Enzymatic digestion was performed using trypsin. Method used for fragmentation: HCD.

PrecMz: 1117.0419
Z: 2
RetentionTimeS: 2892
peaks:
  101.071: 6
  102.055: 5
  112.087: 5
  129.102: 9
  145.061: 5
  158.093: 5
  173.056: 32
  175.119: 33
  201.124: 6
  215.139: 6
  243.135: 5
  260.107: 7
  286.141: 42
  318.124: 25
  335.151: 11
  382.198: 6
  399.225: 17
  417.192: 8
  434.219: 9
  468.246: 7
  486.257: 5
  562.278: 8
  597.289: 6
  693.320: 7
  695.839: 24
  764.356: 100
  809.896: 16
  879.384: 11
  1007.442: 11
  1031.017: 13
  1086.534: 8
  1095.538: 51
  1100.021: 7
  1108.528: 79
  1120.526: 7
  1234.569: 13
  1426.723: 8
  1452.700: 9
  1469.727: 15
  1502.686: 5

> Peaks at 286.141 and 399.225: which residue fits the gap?
Peak-to-peak difference 113.084; matches leucine or isoleucine (L/I), residue mass 113.084.

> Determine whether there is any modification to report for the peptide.
Yes. To be listed: carbamylation on the N-terminus and carbamidomethylation on C17.

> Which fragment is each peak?
y1 +R 175.119; y2 +C[+57.0215] 335.151; y3 +V 434.219; y4 +Q 562.278; y5 +M 693.320; y6 +A 764.356; y7 +D 879.384; y8 +Q 1007.442; y9 +L 1120.526; y10 +N 1234.569; y11(2+) +R 695.839; y13(2+) +VE 809.896; y17(2+) 1031.017; b1 +[+43.0058]-E 173.056; b2 +I 286.141; b3 +L 399.225; b4 +S 486.257; b12 1469.727; y1-NH3 158.093; y2-NH3 318.124; y3-NH3 417.192; y12-NH3 1502.686; b4-H2O 468.246; b5-H2O 597.289; b9-H2O 1095.538; b12-NH3 1452.700; a1 145.061; parent-NH3(2+) 1108.528; internal LS 201.124; internal MQ 260.107; imm(Q) 101.071; imm(E) 102.055; imm(R-NH3) 112.087

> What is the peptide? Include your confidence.
[+43.0058]-EILSEVERNLQDAMQVC[+57.0215]R (firm, 99%)

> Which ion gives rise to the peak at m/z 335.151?
The identity of the m/z 335.151 peak is y2: the last 2 residues (CR), charge 1+.